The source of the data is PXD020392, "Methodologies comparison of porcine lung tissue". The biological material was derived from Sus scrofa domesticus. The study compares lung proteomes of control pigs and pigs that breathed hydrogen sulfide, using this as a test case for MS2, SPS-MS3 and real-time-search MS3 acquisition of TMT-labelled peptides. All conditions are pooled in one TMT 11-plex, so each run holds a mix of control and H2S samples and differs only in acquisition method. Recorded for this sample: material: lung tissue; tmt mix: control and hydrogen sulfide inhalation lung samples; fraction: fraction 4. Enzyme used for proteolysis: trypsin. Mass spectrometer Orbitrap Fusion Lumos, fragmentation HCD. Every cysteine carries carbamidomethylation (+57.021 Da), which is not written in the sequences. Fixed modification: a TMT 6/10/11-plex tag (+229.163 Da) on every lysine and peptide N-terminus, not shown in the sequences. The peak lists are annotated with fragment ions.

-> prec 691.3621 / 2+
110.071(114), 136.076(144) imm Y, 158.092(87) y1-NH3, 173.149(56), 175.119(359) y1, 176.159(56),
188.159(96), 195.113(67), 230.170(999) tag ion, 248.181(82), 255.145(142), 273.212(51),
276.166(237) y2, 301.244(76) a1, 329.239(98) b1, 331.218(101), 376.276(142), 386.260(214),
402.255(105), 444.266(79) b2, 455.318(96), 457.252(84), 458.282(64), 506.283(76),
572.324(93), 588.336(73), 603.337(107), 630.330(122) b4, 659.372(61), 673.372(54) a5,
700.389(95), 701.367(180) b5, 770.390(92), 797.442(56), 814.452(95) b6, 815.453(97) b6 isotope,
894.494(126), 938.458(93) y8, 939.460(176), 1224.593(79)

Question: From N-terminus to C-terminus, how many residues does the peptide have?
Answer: Residues: 10.

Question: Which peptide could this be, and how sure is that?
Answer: VN(+0.98)GEAIYETR (confidence 99%)

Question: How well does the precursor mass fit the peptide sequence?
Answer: The error is +0.6 ppm, given a calculated m/z of 691.3617.

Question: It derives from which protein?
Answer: Alpha-L-fucosidase (A0A8D1V1E5), residues 357 to 366; number of other genes with the same peptide: 10.

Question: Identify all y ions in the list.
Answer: y1, y2 and y8.

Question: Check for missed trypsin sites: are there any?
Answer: The peptide contains none.